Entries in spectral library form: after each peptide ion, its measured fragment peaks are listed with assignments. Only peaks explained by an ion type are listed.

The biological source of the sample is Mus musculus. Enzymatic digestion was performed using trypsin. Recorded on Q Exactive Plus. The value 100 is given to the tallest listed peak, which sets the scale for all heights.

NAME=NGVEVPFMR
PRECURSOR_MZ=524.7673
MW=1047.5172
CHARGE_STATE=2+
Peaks
84.045 ... 20.2 [imm(E-H2O)]
87.056 ... 12.9 [a1]
102.055 ... 22.3 [imm(E)]
104.053 ... 10.4 [imm(M)]
120.080 ... 43.0 [imm(F)]
144.077 ... 6.2 [a2]
172.072 ... 62.9 [b2]
175.119 ... 32.6 [y1]
254.114 ... 11.6 [b3-NH3]
271.140 ... 21.8 [b3]
533.253 ... 7.5 [y4-NH3]
550.280 ... 100.0 [y4]
649.346 ... 35.4 [y5]
760.381 ... 10.8 [y6-H2O]
778.388 ... 73.4 [y6]
END
Certainty: 0.99

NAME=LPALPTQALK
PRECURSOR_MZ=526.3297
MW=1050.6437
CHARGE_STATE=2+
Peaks
74.060 ... 2.6 [imm(T)]
84.045 ... 19.8 [imm(Q-NH3)]
84.081 ... 15.9 [imm(K-NH3)]
86.097 ... 100.0 [imm(L/I)]
101.071 ... 9.9 [imm(Q)]
129.102 ... 20.1 [y1-H2O]
130.086 ... 6.6 [y1-NH3]
147.112 ... 15.0 [y1]
183.148 ... 11.2 [a2]
211.143 ... 10.1 [b2]
282.180 ... 21.1 [b3]
398.202 ... 6.0 [internal-PTQA]
511.289 ... 3.8 [internal-PTQAL]
560.336 ... 2.5 [y5]
657.391 ... 37.5 [y6]
770.474 ... 10.2 [y7]
841.511 ... 10.7 [y8]
END
Certainty: 0.99

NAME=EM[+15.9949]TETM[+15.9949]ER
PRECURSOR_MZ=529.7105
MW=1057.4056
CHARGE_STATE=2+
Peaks
84.045 ... 9.6 [imm(E-H2O)]
158.093 ... 7.3 [y1-NH3]
175.120 ... 40.6 [y1]
213.087 ... 9.0 [b2-CH4SO]
259.075 ... 42.8 [b2-H2O]
277.085 ... 8.9 [b2]
304.163 ... 12.4 [y2]
360.123 ... 7.5 [b3-H2O]
451.195 ... 11.4 [y3]
488.245 ... 42.1 [y4-CH4SO]
552.244 ... 51.2 [y4]
617.291 ... 100.0 [y5-CH4SO]
663.281 ... 12.1 [y5-H2O]
681.291 ... 29.0 [y5]
718.337 ... 58.2 [y6-CH4SO]
782.337 ... 42.1 [y6]
END
Certainty: 0.99

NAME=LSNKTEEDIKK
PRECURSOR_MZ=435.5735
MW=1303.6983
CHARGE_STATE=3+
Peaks
101.107 ... 2.3 [imm(K)]
102.056 ... 9.4 [imm(E)]
129.103 ... 100.0 [y1-H2O]
130.087 ... 14.4 [y1-NH3]
147.113 ... 33.4 [y1]
173.129 ... 8.8 [a2]
201.124 ... 10.4 [b2]
257.195 ... 2.1 [y2-H2O]
275.207 ... 11.4 [y2]
388.293 ... 10.8 [y3]
475.166 ... 2.9 [internal-TEED]
503.319 ... 4.1 [y4]
571.284 ... 2.7 [b10-NH3^2+]
596.314 ... 8.1 [y10^2+]
761.406 ... 7.1 [y6]
844.439 ... 3.2 [y7-H2O]
862.454 ... 29.0 [y7]
899.409 ... 2.6 [b8-H2O]
917.416 ... 3.5 [b8]
END
Certainty: 0.99

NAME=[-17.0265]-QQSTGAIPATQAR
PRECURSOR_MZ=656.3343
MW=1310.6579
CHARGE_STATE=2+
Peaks
173.093 ... 5.3 [internal-AT]
175.120 ... 7.1 [y1]
240.098 ... 5.4 [b2]
410.167 ... 4.9 [b4-H2O]
467.190 ... 28.5 [b5-H2O]
485.199 ... 20.7 [b5]
556.238 ... 13.4 [b6]
643.352 ... 100.0 [y6]
756.432 ... 12.2 [y7]
884.500 ... 5.5 [y9]
END
Certainty: 0.99